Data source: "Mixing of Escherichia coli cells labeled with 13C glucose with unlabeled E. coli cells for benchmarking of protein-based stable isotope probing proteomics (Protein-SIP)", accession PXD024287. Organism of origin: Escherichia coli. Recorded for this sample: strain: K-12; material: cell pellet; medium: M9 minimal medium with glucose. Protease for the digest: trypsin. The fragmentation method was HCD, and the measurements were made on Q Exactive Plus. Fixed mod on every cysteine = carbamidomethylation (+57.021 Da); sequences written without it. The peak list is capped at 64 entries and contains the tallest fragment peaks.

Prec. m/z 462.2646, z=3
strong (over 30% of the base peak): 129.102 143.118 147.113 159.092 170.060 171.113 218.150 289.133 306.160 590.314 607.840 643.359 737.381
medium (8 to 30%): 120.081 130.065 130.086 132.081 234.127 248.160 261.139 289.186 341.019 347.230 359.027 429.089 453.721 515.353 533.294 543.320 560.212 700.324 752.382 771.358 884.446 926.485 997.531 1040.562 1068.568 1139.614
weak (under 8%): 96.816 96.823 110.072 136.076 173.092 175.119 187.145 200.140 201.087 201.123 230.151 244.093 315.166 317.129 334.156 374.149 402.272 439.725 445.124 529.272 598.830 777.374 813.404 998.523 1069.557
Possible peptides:
- VAEALRDDLLAAK	very high, 99%
Chemical formula: C60H105N17O20; Monoisotopic mass: 1383.7722 Da; Matched intensity: 44%; Bond coverage: 8 of 12; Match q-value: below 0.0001; From protein: Sulfite reductase [NADPH] flavoprotein alpha-component (cysJ, P38038); Residues: 78-90
Identified fragments:
129.102,y1-H2O
130.086,y1-NH3
143.118,a2
147.113,y1
171.113,b2
173.092,int(AE-CO)
200.140,y2-H2O
201.087,int(AE)
201.123,y2-NH3
218.150,y2
289.186,y3
402.272,y4
515.353,y5
543.320,y10(2+)
598.830,y11-H2O(2+)
607.840,y11(2+)
643.359,y12(2+)
Probably co-isolated: WFGADVTK/2 at m/z 462.23, with y2 248.160, b2 334.156, y3 347.230, y5 533.294, y6 590.314, y7 737.381